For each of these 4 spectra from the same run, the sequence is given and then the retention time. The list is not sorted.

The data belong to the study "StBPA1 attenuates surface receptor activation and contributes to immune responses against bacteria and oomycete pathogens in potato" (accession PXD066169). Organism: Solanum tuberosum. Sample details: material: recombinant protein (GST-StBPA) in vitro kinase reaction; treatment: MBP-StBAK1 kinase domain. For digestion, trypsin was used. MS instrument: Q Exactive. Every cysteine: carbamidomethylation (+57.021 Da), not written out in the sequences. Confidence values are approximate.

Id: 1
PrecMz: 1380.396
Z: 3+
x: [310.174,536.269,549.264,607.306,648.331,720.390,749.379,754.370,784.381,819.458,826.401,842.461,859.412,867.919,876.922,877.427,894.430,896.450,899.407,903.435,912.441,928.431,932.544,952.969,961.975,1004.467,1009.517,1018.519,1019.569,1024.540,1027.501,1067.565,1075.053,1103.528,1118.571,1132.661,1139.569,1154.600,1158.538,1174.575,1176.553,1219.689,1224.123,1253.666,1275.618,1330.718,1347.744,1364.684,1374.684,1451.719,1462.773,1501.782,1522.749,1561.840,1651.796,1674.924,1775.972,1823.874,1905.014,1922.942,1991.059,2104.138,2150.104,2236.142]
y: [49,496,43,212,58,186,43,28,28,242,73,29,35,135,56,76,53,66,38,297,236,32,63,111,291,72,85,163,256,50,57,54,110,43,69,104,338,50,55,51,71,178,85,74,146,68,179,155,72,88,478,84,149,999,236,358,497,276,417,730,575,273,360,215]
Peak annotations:
y14	1561.840
b18	1922.942
y19	1991.059
y16	1775.972
y4	536.269
y13	1462.773
y15	1674.924
b10	1139.569
b17-H2O²⁺	903.435
b18²⁺	961.975
b17	1823.874
y20	2104.138
y9	1019.569
y7	819.458
b17²⁺	912.441
b15	1651.796
b21	2236.142
y5	607.306
y6	720.390
y12	1347.744
y11	1219.689
b19²⁺	1018.519
b12	1364.684
b14	1522.749
b16-H2O²⁺	867.919
b18-H2O²⁺	952.969
b20²⁺	1075.053
y10	1132.661
b13	1451.719
b19-H2O²⁺	1009.517
b24-H2O²⁺	1224.123
b16²⁺ M+1	877.427
b15²⁺	826.401
b21²⁺	1118.571
y12-NH3	1330.718
b8	896.450
y8	932.544
b6	648.331
b16²⁺	876.922
b9	1024.540
y2	310.174
b7	749.379
b5	549.264
Proposed sequence: SQVAYVTFKDPQSAETAVLLSGATIVDQSISIVLAPEYK
Estimated confidence: 99%
Next best: none
Retention time: 73.9 min

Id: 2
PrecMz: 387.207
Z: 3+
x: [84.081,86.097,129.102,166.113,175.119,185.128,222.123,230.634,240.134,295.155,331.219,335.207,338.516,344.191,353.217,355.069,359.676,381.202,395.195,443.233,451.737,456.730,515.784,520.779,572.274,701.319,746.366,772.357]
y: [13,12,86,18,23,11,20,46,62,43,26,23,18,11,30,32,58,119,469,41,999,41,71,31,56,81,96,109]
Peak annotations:
y7²⁺	451.737
y6²⁺	395.195
prec-H2O³⁺	381.202
y6-NH3	772.357
y5-NH3	701.319
y8²⁺	515.784
b2-H2O	240.134
y5²⁺	359.676
y4-NH3	572.274
y3²⁺	230.634
y4²⁺	295.155
y3-NH3	443.233
b3-H2O	353.217
y2	331.219
y1	175.119
y3-NH3²⁺	222.123
y2²⁺	166.113
imm K-NH3	84.081
imm L/I	86.097
internal LA	185.128
y8³⁺	344.191
Proposed sequence: EKLAEEERR
Estimated confidence: 99%
Next best: none
Retention time: 11.4 min

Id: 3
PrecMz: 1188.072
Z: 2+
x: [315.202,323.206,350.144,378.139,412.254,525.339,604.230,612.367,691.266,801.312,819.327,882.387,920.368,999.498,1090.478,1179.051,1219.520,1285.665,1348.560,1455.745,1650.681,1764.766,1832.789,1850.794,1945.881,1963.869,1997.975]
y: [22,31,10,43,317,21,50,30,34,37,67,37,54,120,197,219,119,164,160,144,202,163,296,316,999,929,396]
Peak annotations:
b18-H2O	1945.881
b18	1963.869
y19	1997.975
y4	412.254
b17	1850.794
b17-H2O	1832.789
prec-H2O²⁺	1179.051
b15	1650.681
b10	1090.478
y12	1285.665
b12	1348.560
y14	1455.745
y19²⁺	999.498
b11	1219.520
b7	819.327
b8	920.368
b5	604.230
b3	378.139
b16²⁺	882.387
b7-H2O	801.312
b6	691.266
internal PPK	323.206
y6	612.367
y3	315.202
y5	525.339
a3	350.144
Proposed sequence: (-17.03)-QEHPESQTGIEESTNLSLPPKA
Estimated confidence: 99%
Next best: none
Retention time: 47.7 min

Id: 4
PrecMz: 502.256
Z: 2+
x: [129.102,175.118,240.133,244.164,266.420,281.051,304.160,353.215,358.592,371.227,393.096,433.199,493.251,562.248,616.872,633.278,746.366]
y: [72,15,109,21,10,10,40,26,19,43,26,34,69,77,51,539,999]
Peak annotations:
y6	746.366
y5	633.278
b2-H2O	240.133
y4	562.248
prec-H2O²⁺	493.251
b3	371.227
y2	304.160
y3	433.199
b3-H2O	353.215
y1	175.118
Proposed sequence: EKLAEEER
Estimated confidence: 99%
Next best: none
Retention time: 13.4 min